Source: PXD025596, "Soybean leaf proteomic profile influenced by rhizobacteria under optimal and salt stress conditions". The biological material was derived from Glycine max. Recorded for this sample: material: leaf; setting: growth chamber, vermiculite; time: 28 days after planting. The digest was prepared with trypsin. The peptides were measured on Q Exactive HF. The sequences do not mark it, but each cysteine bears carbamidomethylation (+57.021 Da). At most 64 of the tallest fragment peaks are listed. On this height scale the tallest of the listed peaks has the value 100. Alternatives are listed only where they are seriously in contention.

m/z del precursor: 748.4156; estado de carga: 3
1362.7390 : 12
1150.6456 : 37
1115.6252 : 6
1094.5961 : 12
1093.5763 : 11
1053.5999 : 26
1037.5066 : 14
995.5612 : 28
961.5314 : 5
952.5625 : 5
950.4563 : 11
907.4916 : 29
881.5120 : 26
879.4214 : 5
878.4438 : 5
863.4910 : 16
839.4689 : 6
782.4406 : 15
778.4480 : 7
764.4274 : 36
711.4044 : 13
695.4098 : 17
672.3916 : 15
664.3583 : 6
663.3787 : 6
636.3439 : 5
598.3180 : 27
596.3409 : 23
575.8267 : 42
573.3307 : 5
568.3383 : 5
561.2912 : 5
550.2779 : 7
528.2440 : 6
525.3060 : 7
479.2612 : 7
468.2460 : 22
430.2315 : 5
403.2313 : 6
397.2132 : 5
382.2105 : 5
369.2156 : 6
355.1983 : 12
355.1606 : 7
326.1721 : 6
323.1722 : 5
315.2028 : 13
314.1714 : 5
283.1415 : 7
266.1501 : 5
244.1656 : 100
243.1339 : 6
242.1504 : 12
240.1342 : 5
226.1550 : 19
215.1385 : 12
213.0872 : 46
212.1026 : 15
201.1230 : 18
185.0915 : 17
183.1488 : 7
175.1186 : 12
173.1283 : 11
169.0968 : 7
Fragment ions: 244.1656 = y2 | 573.3307 = y5 | 672.3916 = y6 | 1053.5999 = y10 | 1150.6456 = y11 | 575.8267 = y11²⁺ | 1362.7390 = y13 | 226.1550 = b2 | 525.3060 = b5 | 596.3409 = b6 | 695.4098 = b7 | 782.4406 = b8 | 881.5120 = b9 | 355.1983 = y3-H2O | 323.1722 = b3-H2O | 764.4274 = b8-H2O | 863.4910 = b9-H2O | 961.5314 = b10-NH3 | 169.0968 = int(PA) | 173.1283 = int(VT-CO) | 185.0915 = int(PD-CO) | 201.1230 = int(VT) | 213.0872 = int(PD) | 242.1504 = int(AAV) | 266.1501 = int(PPA) | 283.1415 = int(PAN) | 326.1721 = int(PDI) | 382.2105 = int(PANV) | 468.2460 = int(PDIAA) | 479.2612 = int(PPANV)
Top candidate: KPDIAAVSVPDPPANVVTVEPK
Est. probability: 0.99
Other possibilities: n/a
Bond coverage: 11 of 21
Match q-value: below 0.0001
From protein: NAD(P)-binding domain-containing protein (LOC100779056, I1LQ66)
Observed mass: 2242.225 Da
Residues the ladder does not order: K1-P2, D3-A5, P10-D11, P13-V16, T18-E20, P21-K22